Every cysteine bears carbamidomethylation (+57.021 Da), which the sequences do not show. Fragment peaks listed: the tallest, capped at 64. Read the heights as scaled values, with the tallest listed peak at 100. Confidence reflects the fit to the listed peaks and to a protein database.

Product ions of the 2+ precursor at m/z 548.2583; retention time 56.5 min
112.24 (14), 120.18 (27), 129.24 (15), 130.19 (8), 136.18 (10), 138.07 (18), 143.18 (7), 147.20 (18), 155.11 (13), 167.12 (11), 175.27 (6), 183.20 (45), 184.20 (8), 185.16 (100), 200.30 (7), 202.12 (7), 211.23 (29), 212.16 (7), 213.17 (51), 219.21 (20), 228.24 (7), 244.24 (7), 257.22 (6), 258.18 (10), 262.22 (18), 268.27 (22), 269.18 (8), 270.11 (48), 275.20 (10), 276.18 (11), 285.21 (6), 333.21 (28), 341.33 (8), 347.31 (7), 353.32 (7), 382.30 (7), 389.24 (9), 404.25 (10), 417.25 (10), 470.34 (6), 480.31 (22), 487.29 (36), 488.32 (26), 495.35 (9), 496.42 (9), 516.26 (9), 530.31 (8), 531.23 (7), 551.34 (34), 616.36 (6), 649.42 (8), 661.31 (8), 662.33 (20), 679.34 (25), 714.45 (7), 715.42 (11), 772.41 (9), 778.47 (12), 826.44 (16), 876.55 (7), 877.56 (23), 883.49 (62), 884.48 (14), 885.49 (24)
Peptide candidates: {"[Delta:H(2)C(2)]-DAGFQAFADK": "high, 85%", "none of these": "very low, 15%"}
Modifications: an acetaldehyde adduct on the N-terminus | Theoretical neutral mass: 1094.5033 Da | Intensity explained: 50% | Cleavages seen: 8 of 9 | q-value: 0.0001 | Measured neutral mass: 1094.502 Da
Assignments:
112.24 14 n/a
120.18 27 Imm-F
129.24 15 y1-18
130.19 8 n/a
136.18 10 n/a
138.07 18 n/a
143.18 7 n/a
147.20 18 y1
155.11 13 n/a
167.12 11 n/a
175.27 6 n/a
183.20 45 n/a
184.20 8 n/a
185.16 100 a2
200.30 7 n/a
202.12 7 n/a
211.23 29 n/a
212.16 7 n/a
213.17 51 b2
219.21 20 n/a
228.24 7 n/a
244.24 7 y2-18
257.22 6 n/a
258.18 10 n/a
262.22 18 y2
268.27 22 n/a
269.18 8 n/a
270.11 48 b3
275.20 10 n/a
276.18 11 y5^2+
285.21 6 n/a
333.21 28 y3
341.33 8 n/a
347.31 7 n/a
353.32 7 n/a
382.30 7 n/a
389.24 9 a4
404.25 10 n/a
417.25 10 b4
470.34 6 n/a
480.31 22 y4
487.29 36 n/a
488.32 26 n/a
495.35 9 n/a
496.42 9 n/a
516.26 9 n/a
530.31 8 n/a
531.23 7 n/a
551.34 34 y5
616.36 6 b6
649.42 8 n/a
661.31 8 n/a
662.33 20 y6-17
679.34 25 y6
714.45 7 n/a
715.42 11 n/a
772.41 9 n/a
778.47 12 n/a
826.44 16 y7
876.55 7 n/a
877.56 23 n/a
883.49 62 y8
884.48 14 y8 M+1
885.49 24 n/a

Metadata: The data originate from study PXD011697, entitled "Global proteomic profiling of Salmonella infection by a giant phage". Sample origin: Salmonella phage SPN3US. Experimental condition: material: cells; medium: M9CA medium with glucose. The peptides result from digestion with trypsin. The peptides were measured on Orbitrap Fusion Lumos. Fragment m/z values are accurate only to about 0.5.